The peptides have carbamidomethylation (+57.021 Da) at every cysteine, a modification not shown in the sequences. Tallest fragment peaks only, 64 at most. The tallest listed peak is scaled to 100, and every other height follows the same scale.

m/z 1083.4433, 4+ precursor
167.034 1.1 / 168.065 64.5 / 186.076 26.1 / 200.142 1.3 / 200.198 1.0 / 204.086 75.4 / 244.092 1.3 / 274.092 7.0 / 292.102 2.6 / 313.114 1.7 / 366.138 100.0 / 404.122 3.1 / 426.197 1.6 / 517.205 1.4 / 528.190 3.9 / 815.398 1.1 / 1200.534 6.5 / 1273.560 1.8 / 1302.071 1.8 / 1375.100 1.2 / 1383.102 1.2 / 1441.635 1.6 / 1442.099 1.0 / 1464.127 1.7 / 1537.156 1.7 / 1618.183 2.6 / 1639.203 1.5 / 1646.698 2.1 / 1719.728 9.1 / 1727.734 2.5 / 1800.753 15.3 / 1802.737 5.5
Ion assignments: none made
Top hit: unidentified
Measured neutral mass: 4329.744 Da

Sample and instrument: Cleaved with trypsin. Fragmentation: HCD.